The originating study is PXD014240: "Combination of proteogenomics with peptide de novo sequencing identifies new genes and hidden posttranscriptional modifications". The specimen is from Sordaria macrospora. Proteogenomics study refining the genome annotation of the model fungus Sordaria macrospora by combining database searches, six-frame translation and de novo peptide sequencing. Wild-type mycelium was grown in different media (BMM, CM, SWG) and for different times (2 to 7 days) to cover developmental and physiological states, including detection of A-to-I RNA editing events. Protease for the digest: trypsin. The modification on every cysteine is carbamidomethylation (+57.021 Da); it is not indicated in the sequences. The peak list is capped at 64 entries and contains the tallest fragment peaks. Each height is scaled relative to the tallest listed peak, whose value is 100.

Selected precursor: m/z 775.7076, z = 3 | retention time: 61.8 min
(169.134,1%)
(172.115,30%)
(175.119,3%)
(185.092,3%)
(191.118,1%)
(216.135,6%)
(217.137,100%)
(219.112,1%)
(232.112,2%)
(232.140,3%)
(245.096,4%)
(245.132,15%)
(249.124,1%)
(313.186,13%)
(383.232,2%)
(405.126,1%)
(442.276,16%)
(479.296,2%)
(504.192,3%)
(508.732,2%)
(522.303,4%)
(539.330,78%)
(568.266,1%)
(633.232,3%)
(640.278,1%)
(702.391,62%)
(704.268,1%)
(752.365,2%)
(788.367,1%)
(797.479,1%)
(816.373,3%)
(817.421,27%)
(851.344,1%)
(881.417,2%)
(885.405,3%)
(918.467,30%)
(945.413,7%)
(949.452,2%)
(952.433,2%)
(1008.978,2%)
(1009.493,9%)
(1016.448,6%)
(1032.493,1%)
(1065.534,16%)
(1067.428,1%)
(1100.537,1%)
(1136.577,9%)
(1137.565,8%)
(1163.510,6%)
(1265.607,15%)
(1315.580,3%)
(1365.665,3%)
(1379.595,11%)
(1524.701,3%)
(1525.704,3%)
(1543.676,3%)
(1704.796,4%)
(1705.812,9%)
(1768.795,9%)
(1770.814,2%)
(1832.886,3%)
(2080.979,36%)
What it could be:
  MIPSKPM[Oxidation]CVEAFTDYPPLGR, 99%
Formula: C103H161N25O30S3
Calculated mass: 2324.1003 Da
Error: +0.3 ppm
Explained intensity: 78%
Backbone bonds with an ion: 13 of 19
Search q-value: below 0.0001
Protein match: Elongation factor 1-alpha (TEF, Q09069)
Protein positions: 403-422
Stretches of unproven order: M1-I2, P3-K5, P6-M7, C8-V9, P17-L18
Ions assigned:
(169.134,1%) "unknown"
(172.115,30%) "unknown"
(175.119,3%) "y1"
(185.092,3%) "internal PS"
(191.118,1%) "internal AF-CO"
(216.135,6%) "internal SK"
(217.137,100%) "a2"
(219.112,1%) "internal AF"
(232.112,2%) "unknown"
(232.140,3%) "y2"
(245.096,4%) "internal PM[Oxidation]"
(245.132,15%) "b2"
(249.124,1%) "internal FT"
(313.186,13%) "internal PSK"
(383.232,2%) "unknown"
(405.126,1%) "internal PM[Oxidation]C"
(442.276,16%) "y4"
(479.296,2%) "unknown"
(504.192,3%) "internal PM[Oxidation]CV"
(508.732,2%) "unknown"
(522.303,4%) "y5-NH3"
(539.330,78%) "y5"
(568.266,1%) "unknown"
(633.232,3%) "internal PM[Oxidation]CVE"
(640.278,1%) "unknown"
(702.391,62%) "y6"
(704.268,1%) "internal PM[Oxidation]CVEA"
(752.365,2%) "unknown"
(788.367,1%) "unknown"
(797.479,1%) "unknown"
(816.373,3%) "unknown"
(817.421,27%) "y7"
(851.344,1%) "unknown"
(881.417,2%) "unknown"
(885.405,3%) "unknown"
(918.467,30%) "y8"
(945.413,7%) "unknown"
(949.452,2%) "unknown"
(952.433,2%) "unknown"
(1008.978,2%) "unknown"
(1009.493,9%) "unknown"
(1016.448,6%) "unknown"
(1032.493,1%) "y18-NH3²⁺"
(1065.534,16%) "y9"
(1067.428,1%) "unknown"
(1100.537,1%) "unknown"
(1136.577,9%) "y10"
(1137.565,8%) "unknown"
(1163.510,6%) "unknown"
(1265.607,15%) "y11"
(1315.580,3%) "unknown"
(1365.665,3%) "unknown"
(1379.595,11%) "unknown"
(1524.701,3%) "y13"
(1525.704,3%) "y13 13C"
(1543.676,3%) "unknown"
(1704.796,4%) "y15-CH4SO"
(1705.812,9%) "unknown"
(1768.795,9%) "y15"
(1770.814,2%) "unknown"
(1832.886,3%) "y16-CH4SO"
(2080.979,36%) "y18"